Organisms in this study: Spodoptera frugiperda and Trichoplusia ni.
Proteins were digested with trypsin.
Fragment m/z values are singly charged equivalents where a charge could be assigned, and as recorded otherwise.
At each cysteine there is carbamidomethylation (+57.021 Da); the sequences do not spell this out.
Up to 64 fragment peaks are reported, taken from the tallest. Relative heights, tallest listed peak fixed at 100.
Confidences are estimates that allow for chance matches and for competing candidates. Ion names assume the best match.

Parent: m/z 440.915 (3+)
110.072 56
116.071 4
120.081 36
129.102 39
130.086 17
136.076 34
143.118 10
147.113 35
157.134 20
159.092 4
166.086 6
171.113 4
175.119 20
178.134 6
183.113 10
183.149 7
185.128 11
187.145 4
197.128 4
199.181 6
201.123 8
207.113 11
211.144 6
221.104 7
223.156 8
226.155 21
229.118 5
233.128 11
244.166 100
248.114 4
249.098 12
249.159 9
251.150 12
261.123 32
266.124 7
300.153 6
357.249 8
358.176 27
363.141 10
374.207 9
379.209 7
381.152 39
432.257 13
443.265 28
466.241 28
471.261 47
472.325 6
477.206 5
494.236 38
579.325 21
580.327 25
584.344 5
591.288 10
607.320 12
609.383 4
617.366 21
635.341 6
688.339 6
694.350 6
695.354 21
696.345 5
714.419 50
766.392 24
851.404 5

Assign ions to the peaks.
147.11 [y1 +K], 244.17 [y2 +P], 357.25 [y3 +I], 617.37 [y5 +PY], 714.42 [y6 +P], 229.12 [b2 +LD], 494.24 [b4 +QH], 607.32 [b5 +L], 129.10 [y1-H2O], 130.09 [y1-NH3], 226.16 [y2-H2O], 477.21 [b4-NH3], 201.12 [a2], 466.24 [a4], 579.33 [a5], 358.18 [int(PPY)], 374.21 [int(PYI)], 379.21 [int(QHL)], 381.15 [int(DQH)], 471.26 [int(LPPY)], 110.07 [immonium H], 136.08 [immonium Y]

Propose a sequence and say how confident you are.
LDQHLPPYIPK (99%)